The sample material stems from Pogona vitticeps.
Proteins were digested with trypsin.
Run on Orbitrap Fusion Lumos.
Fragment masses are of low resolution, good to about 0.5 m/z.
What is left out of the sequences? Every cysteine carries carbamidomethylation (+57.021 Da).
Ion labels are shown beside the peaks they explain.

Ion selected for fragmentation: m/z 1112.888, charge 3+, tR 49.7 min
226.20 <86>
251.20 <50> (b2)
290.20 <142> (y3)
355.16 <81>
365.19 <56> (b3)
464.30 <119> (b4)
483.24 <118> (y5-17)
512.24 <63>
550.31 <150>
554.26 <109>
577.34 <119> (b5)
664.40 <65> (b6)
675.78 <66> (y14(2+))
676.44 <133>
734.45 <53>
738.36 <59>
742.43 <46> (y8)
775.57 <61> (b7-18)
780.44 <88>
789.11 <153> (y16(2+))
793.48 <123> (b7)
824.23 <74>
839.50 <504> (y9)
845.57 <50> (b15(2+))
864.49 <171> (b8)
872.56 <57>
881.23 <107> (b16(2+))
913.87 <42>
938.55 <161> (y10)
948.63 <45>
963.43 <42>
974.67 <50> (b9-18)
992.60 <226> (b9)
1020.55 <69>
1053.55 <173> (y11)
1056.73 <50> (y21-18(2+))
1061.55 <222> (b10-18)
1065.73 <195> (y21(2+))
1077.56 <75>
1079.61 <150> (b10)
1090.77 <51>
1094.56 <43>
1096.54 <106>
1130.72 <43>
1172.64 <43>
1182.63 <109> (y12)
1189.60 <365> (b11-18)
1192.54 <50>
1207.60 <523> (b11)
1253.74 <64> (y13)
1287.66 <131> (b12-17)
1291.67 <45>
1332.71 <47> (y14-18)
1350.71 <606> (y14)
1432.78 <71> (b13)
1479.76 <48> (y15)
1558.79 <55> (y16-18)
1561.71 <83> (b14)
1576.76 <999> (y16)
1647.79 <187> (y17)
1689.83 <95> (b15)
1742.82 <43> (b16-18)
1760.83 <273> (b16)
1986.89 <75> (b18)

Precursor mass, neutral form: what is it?
Neutral mass: 3335.642 Da; formula: (m/z − 1.00728) × 3.

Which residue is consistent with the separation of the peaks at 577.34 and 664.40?
gap=87.06; residue=serine (S); residue mass=87.03

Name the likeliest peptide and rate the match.
IHNVLSEAQSQPQEQAPEPAEDVPKGGPLPSS 99%

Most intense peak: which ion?
What appears at m/z 1576.76 is y16, namely the last 16 residues (PEPAEDVPKGGPLPSS), charge 1+.

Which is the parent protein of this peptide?
Small ribosomal subunit protein mS23 (MRPS23, A0A6J0T1W1), residues 157 to 188.